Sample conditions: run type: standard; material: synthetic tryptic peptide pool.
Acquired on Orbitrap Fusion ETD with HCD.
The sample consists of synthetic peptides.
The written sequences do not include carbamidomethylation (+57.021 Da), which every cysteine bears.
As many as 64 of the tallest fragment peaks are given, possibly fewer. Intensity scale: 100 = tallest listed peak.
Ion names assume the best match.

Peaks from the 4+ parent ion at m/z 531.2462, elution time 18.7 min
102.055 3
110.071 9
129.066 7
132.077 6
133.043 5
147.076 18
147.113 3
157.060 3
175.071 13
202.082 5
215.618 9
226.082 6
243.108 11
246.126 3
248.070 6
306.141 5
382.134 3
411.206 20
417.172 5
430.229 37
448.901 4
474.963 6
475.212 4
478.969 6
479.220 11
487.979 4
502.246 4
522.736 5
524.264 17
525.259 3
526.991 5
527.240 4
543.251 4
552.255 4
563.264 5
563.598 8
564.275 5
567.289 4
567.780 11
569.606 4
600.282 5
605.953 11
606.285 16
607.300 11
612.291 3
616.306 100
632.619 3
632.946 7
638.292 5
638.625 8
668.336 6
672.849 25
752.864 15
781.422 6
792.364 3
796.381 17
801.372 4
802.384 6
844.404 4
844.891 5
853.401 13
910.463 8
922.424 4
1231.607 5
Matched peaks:
- y1 +K, 147.11
- y4 +PGE, 430.23
- y4^2, 215.62
- y5 +H, 567.29
- y6 +T, 668.34
- y7 +L, 781.42
- y8 +E, 910.46
- y9^2 +H, 524.26
- y10^2 +S, 567.78
- y11 +P, 1231.61
- y11^2, 616.31
- y11^3, 411.21
- y12^2 +L, 672.85
- y12^3, 448.90
- y13^2 +C, 752.86
- y13^3, 502.25
- y14^2 +S, 796.38
- y15^2 +N, 853.40
- b2 +SS, 175.07
- b4 +NQ, 417.17
- y11-H2O^2, 607.30
- y15-H2O^2, 844.40
- y15-NH3^2, 844.89
- b2-H2O, 157.06
- a2, 147.08
- p-NH3^4, 526.99
- internal SN, 202.08
- internal NQ, 243.11
- internal SC, 248.07
- internal PSHEL, 564.28
- imm. E, 102.06
- imm. H, 110.07
- imm. C(cam), 133.04
- p-NH3^4 iso1, 527.24
Peptide matches:
- SSNQNSCLPSHELTHPGEK [near certain, 99%]
Mods: only the fixed ones; Monoisotopic mass: 2120.9545 Da; Precursor error: +0.5 ppm; Explained intensity: 71%; Bonds covered: 14 of 18; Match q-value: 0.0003; Neutral mass: 2120.956 Da; Order not fixed by the main ion series: N3-Q4, P16-E18